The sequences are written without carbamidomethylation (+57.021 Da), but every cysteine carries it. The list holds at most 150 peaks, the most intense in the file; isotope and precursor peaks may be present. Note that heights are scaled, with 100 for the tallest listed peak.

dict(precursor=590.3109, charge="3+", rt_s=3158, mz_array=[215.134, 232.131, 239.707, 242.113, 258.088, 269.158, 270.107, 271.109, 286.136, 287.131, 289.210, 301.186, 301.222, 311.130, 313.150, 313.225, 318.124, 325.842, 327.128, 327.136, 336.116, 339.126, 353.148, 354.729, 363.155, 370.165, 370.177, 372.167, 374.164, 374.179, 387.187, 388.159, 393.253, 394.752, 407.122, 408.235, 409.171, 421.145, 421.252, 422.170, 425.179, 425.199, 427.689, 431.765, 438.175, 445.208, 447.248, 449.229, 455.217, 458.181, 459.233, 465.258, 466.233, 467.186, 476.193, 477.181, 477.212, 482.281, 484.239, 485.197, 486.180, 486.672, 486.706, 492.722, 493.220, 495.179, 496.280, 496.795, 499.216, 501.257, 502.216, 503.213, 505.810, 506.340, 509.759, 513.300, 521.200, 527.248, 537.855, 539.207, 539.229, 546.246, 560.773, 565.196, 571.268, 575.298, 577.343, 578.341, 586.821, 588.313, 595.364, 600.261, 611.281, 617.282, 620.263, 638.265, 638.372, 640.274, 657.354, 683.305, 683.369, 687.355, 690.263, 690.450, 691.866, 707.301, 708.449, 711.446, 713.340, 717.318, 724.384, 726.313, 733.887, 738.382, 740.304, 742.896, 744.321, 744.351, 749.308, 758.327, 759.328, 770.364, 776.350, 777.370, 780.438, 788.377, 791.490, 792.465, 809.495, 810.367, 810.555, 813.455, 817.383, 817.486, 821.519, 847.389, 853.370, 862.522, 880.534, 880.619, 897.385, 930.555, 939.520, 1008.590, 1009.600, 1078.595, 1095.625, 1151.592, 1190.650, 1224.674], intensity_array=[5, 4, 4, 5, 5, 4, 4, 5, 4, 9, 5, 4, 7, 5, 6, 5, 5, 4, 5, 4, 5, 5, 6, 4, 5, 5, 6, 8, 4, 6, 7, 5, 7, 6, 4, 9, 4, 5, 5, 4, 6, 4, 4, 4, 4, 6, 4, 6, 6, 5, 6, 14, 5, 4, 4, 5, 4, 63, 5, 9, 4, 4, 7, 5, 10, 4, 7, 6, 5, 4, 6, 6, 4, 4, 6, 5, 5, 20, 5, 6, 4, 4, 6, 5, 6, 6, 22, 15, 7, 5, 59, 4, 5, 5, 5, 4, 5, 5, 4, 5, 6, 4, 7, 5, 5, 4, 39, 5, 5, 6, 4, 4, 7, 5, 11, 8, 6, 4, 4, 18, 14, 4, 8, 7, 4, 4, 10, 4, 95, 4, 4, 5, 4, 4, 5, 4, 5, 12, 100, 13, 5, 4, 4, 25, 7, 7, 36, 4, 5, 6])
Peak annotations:
482.281  y4
595.364  y5 +L
708.449  y6 +L
354.729  y6^2
809.495  y7 +T
880.534  y8 +A
1008.590  y9 +Q
1095.625  y10 +S
1224.674  y11 +E
691.866  y13^2 +GT
286.136  b3 +GDL
387.187  b4 +T
408.235  y3-NH3
465.258  y4-NH3
791.490  y7-H2O
792.465  y7-NH3
862.522  y8-H2O
431.765  y8-H2O^2
496.280  y9-NH3^2
1078.595  y10-NH3
733.887  y14-NH3^2
527.248  b6-H2O
287.131  SQA internal
421.252  LLGH internal
1009.600  y9 isotope
ID: GDLTGTESQATLLGHIR
Probability: 0.99
Modified residues: none; Formula: C74H125N23O27; Monoisotopic mass: 1767.9115 Da; Backbone bonds with an ion: 10 of 16; Measured neutral mass: 1767.911 Da; Residues whose order the peaks leave open: G1-L3, G5-T6, G14-R17

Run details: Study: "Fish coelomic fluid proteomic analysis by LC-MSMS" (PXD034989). The sample was digested using trypsin. Which instrument? timsTOF Pro.